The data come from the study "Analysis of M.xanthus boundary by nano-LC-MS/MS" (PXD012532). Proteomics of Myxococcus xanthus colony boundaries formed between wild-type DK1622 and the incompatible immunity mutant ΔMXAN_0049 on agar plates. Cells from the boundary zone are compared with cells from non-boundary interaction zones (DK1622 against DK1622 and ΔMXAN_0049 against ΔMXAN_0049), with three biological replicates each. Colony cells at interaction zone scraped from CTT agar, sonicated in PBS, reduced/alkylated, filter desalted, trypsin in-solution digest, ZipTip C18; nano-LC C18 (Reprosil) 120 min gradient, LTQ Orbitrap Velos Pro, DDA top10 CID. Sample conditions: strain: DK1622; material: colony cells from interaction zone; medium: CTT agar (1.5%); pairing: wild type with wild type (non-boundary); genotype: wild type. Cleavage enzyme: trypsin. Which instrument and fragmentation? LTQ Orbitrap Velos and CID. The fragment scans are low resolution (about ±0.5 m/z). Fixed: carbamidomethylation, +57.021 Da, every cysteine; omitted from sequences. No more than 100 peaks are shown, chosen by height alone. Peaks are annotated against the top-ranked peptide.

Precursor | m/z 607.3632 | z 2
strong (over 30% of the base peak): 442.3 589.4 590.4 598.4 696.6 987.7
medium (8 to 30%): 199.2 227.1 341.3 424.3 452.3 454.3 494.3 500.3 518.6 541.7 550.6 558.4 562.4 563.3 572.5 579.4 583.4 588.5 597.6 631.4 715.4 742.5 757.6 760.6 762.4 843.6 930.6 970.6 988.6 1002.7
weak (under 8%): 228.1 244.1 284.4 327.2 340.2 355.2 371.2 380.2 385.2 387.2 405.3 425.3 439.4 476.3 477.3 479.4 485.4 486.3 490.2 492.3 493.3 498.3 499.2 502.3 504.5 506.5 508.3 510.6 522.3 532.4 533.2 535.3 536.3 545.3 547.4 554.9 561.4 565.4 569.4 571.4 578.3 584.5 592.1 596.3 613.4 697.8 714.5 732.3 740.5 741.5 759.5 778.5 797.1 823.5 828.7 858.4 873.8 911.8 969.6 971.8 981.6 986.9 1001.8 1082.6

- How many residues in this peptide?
  11 residues in total.

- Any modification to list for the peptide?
  No reportable modification.

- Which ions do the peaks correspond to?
  199.2 (a2), 227.1 (b2), 284.4 (b3), 454.3 (y4), 500.3 (b5-H2O), 565.4 (y5-H2O), 583.4 (y5), 584.5 (y5 iso1), 598.4 (parent-H2O 2+), 613.4 (b6-H2O), 631.4 (b6), 696.6 (y6), 742.5 (b7-H2O), 760.6 (b7), 843.6 (y7), 930.6 (y8), 969.6 (y9-H2O), 970.6 (b9), 971.8 (b9 iso1), 987.7 (y9), 988.6 (y9 iso1)

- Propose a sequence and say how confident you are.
  LIGSFLEPLPK (confidence 99%)

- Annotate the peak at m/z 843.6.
  m/z 843.6 corresponds to y7, i.e. the last 7 residues (FLEPLPK), charge 1+.

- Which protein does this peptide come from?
  Matrix-associated zinc metalloprotease FibA (fibA, Q1CZD2), residues 734 to 744.

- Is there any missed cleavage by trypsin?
  Count: 0.